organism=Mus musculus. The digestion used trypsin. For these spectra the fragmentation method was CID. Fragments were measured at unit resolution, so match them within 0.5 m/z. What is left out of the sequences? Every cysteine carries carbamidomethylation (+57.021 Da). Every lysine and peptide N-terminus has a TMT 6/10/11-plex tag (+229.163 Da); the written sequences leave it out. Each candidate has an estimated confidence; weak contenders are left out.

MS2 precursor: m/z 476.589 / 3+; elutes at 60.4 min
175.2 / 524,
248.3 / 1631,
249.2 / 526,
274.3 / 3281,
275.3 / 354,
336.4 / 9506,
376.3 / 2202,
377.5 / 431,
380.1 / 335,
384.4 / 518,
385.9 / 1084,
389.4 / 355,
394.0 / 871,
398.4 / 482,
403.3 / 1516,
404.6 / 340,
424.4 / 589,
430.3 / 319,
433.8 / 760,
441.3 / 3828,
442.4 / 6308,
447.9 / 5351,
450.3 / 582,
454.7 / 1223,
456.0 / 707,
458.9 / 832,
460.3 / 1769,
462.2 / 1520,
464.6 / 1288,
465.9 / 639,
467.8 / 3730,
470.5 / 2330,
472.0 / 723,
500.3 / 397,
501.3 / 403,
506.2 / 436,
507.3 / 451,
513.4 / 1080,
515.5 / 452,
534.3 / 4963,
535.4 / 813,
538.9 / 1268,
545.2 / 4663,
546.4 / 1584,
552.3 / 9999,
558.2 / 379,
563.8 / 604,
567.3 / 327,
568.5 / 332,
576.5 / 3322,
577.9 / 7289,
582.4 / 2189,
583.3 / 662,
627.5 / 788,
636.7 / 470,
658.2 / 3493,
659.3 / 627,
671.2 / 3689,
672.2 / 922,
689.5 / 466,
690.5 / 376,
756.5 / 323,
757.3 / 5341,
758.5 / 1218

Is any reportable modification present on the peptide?
No, nothing to report.

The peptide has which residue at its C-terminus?
Arginine (R).

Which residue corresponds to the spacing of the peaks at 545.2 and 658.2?
A difference of 113.0 is observed; it matches leucine or isoleucine (L/I), residue mass 113.1.

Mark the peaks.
{"175.2": "y1", "274.3": "y2", "403.3": "y3", "534.3": "y4", "671.2": "y5", "336.4": "y5^2", "385.9": "y6^2", "442.4": "y7^2", "430.3": "b2", "545.2": "b3", "658.2": "b4", "757.3": "b5", "447.9": "b6^2", "513.4": "b7^2", "577.9": "b8^2", "470.5": "p-H2O^3", "546.4": "b3 M+1", "659.3": "b4 M+1", "672.2": "y5 M+1", "758.5": "b5 M+1"}

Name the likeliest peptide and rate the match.
EADLVHMEVR
Match probability: 99%
Competing matches: n/a

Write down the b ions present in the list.
b2, b3, b4, b5, b6, b7 and b8.

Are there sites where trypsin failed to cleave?
Count: 0.